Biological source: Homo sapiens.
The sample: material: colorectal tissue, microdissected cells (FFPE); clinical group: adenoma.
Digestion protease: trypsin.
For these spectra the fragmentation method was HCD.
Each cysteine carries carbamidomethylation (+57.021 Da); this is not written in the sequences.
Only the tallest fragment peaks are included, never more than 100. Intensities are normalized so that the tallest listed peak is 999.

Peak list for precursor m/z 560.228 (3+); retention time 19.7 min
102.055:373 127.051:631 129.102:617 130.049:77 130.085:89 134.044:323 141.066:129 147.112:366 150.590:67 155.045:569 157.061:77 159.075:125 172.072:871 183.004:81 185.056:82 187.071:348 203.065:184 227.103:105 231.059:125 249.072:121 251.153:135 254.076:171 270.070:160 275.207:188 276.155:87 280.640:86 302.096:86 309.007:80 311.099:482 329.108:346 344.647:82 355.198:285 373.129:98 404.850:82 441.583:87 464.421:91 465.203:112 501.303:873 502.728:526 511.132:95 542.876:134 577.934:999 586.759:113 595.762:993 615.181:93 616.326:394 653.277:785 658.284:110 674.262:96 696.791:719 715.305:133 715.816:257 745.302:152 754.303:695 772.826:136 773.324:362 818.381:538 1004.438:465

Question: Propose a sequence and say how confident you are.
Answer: GNDSDGEGESDDPEKK (99%)

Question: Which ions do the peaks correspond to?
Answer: {"102.055": "E immonium", "129.102": "y1-H2O", "130.085": "y1-NH3", "147.112": "y1", "155.045": "b2-NH3", "159.075": "internal GE-CO", "172.072": "b2", "185.056": "internal DS-H2O", "187.071": "internal GE", "203.065": "internal DS", "227.103": "internal PE", "231.059": "internal DD", "251.153": "y4++", "270.070": "b3-NH3", "275.207": "y2", "302.096": "internal DGE", "355.198": "internal PEK", "501.303": "y4", "502.728": "y9++", "586.759": "y11-H2O++", "595.762": "y11++", "616.326": "y5", "653.277": "y12++", "696.791": "y13++", "745.302": "y14-H2O++", "754.303": "y14++", "818.381": "y7", "1004.438": "y9"}